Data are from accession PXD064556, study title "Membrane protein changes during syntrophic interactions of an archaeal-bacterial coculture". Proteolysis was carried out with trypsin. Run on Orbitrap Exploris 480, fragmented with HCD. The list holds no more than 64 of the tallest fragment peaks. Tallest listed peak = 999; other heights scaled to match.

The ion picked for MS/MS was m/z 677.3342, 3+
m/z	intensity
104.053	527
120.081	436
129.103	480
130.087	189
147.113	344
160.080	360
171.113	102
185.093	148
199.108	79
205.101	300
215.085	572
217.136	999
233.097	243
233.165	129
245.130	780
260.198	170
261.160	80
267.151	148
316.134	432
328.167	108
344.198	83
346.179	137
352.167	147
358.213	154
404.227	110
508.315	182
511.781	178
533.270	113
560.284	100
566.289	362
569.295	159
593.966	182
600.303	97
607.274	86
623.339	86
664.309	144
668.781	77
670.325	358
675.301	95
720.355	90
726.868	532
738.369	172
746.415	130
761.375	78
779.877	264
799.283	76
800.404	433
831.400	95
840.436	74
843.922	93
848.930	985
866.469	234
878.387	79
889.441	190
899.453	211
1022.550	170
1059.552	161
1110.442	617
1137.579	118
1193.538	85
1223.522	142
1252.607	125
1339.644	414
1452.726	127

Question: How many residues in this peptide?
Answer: 18 residues in total.

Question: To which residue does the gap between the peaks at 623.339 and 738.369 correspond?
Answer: Observed difference: 115.030. Matching residue: aspartate (D). Residue mass: 115.027.

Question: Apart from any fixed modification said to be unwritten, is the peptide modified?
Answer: No, none.

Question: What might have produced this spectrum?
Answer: MTTPFISDDGVKDDTFIK
Confidence: 99%

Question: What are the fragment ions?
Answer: y1 at 147.11; y2 at 260.20; y4 at 508.32; y5 at 623.34; y6 at 738.37; y7 at 866.47; y9 at 1022.55; y9++ at 511.78; y10 at 1137.58; y10++ at 569.30; y11 at 1252.61; y12 at 1339.64; y12++ at 670.33; y13 at 1452.73; y13++ at 726.87; y14++ at 800.40; y15++ at 848.93; y15+++ at 566.29; y16++ at 899.45; b2 at 233.10; y1-H2O at 129.10; y1-NH3 at 130.09; y6-H2O at 720.36; y10-H2O++ at 560.28; b2-H2O at 215.09; b3-H2O at 316.13; a2 at 205.10; int(TP-CO) at 171.11; int(TP) at 199.11; int(PF-CO) at 217.14; int(FI-CO) at 233.17; int(PF) at 245.13; int(FI) at 261.16; int(TPF-H2O) at 328.17; int(TPF) at 346.18; int(PFI) at 358.21; int(PFISDD) at 675.30; imm M at 104.05; imm F at 120.08